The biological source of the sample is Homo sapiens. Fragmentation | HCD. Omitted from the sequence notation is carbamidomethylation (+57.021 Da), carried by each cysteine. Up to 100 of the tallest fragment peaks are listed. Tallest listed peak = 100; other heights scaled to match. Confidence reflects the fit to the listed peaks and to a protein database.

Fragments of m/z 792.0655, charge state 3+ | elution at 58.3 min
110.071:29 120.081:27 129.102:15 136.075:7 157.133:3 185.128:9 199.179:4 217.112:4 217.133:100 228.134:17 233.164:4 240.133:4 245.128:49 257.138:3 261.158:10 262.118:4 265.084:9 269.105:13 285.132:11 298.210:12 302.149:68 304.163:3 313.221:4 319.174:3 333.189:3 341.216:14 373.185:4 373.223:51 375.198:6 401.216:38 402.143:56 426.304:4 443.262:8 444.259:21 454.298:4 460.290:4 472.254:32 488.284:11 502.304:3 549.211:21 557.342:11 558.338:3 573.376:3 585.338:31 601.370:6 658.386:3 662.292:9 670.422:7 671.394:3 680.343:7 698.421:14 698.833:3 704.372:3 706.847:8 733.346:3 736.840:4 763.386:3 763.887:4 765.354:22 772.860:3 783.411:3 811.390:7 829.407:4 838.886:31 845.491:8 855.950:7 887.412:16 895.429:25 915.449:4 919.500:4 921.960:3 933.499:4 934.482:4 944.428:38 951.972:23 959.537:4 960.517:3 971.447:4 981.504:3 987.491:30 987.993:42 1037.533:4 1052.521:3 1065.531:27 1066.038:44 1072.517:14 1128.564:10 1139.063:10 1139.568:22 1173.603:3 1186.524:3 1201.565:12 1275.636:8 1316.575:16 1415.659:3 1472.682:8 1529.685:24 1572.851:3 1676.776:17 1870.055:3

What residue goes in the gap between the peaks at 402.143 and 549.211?
Here the gap is 147.068, a match for phenylalanine (F) with its residue mass of 147.068.

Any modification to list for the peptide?
No, nothing to report.

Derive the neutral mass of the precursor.
Take the m/z, subtract 1.00728, multiply what remains by 3, and you get 2373.175 Da.

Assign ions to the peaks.
a2 = 217.13 | b3 = 302.15 | y3 = 402.14 | a4 = 373.22 | b2 = 245.13 | y20^2 13C = 1066.04 | y18^2 13C = 987.99 | b4 = 401.22 | y8 = 944.43 | b5 = 472.25 | y15^2 = 838.89 | b6 = 585.34 | y18^2 = 987.49 | Imm-H = 110.07 | y20^2 = 1065.53 | Imm-F = 120.08 | y16^2 = 895.43 | y14 = 1529.69 | y17^2 = 951.97 | y21^2 13C = 1139.57 | y14^2 = 765.35 | y4 = 549.21 | a5 = 444.26 | int. GVA = 228.13 | y15 = 1676.78 | y11 = 1316.58 | y7 = 887.41 | b7 = 698.42 | int. GVAL = 341.22 | y9 = 1072.52 | int. HM = 269.11 | int. ALL = 298.21 | y10 = 1201.57 | a6 = 557.34 | int. FH = 285.13 | y21^2 = 1139.06 | int. LF = 261.16 | y2 = 265.08 | y5 = 662.29 | int. AL = 185.13 | b8 = 845.49 | y13 = 1472.68 | a7 = 670.42 | b10 = 959.54 | int. FGG = 262.12 | y13^2 = 736.84 | int. LF-CO = 233.16 | y12 = 1415.66 | int. FGV = 304.16 | int. AL-CO = 157.13 | int. FH-CO = 257.14

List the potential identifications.
PFGVALLFGGVDEKGPQLFHMD 99%

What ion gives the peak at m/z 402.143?
The peak at m/z 402.143 is y3: the last 3 residues (HMD), charge 1+.

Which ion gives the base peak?
m/z 217.133 is assigned as a2, that is, the first 2 residues (PF), charge 1+, minus CO.

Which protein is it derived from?
Proteasome subunit alpha type-5 (PSMA5, P28066), residues 136 to 157.

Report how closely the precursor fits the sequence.
Computed m/z 792.0682, giving -3.4 ppm error.